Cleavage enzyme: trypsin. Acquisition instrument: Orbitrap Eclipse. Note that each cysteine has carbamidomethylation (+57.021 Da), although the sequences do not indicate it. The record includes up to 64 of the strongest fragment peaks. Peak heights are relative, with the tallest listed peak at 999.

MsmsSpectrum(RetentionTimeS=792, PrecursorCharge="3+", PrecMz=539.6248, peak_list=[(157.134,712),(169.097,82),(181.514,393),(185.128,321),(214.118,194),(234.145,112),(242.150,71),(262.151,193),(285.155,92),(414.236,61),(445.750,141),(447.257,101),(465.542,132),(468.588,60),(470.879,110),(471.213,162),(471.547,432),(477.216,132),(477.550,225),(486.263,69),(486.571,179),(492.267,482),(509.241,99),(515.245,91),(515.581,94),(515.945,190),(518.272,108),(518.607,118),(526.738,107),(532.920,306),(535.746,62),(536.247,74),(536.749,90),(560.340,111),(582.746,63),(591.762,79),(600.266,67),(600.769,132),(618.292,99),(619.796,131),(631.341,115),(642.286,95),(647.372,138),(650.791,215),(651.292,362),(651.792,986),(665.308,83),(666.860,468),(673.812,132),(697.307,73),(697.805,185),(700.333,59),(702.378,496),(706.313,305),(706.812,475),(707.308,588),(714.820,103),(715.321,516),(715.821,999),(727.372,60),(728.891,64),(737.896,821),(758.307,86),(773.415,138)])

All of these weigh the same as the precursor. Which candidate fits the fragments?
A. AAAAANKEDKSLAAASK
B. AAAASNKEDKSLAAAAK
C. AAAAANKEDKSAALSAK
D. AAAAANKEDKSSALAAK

A.

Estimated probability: 99%
Interpreted peaks:
b3	214.118
y2	234.145
b4	285.155
y9^2+	445.750
y5	447.257
y14^3+	468.588
y15^3+	492.267
y16^3+	515.945
y6	560.340
y12^2+	631.341
y7	647.372
y13^2+	666.860
y14^2+	702.378
b8	727.372
y15-H2O^2+	728.891
y15^2+	737.896
y16^2+	773.415